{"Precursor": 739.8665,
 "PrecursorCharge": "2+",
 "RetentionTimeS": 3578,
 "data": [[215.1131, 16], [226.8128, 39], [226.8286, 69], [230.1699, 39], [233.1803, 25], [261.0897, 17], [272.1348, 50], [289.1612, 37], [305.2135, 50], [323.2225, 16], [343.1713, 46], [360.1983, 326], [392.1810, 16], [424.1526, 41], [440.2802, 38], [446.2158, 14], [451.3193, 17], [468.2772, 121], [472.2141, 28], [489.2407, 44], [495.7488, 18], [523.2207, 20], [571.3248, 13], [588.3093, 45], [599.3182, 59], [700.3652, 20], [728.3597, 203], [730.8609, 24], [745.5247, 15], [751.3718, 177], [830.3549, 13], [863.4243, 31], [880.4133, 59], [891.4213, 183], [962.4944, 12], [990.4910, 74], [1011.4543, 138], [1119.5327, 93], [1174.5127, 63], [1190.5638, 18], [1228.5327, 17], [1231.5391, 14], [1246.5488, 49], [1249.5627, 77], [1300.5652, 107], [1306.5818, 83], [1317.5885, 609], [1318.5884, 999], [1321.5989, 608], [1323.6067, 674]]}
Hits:
1) (+304.21)-YMEYVEAGGR [confident, 99%]
Modifications: a TMTpro tag on the N-terminus; Calculated mass: 1477.7196 Da; Organism: Bdellovibrio bacteriovorus; Precursor neutral mass: 1477.718 Da; Order not fixed by the main ion series: G8-R10
Explained peaks: 289.16: y3 | 360.20: y4 | 489.24: y5 | 588.31: y6 | 751.37: y7 | 880.41: y8 | 1011.45: y9 | 468.28: b1 | 599.32: b2 | 728.36: b3 | 891.42: b4 | 990.49: b5 | 1119.53: b6 | 1190.56: b7 | 215.11: y2-NH3 | 272.13: y3-NH3 | 343.17: y4-NH3 | 472.21: y5-NH3 | 440.28: a1 | 571.32: a2 | 700.37: a3 | 863.42: a4 | 962.49: a5 | 730.86: prec-H2O 2+ | 392.18: internal EYV | 424.15: internal MEY | 523.22: internal MEYV | 305.21: tag ion

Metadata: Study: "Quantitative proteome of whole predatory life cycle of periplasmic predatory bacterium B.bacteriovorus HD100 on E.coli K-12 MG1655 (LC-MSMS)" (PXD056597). The sample was sourced from Bdellovibrio bacteriovorus HD100. The sample: strain: HD100 and K-12 MG1655; material: cell pellet; genotype: wild type; medium: Ca/HEPES buffer. Proteins were cut into peptides with trypsin. Spectrometer: Orbitrap Fusion Lumos.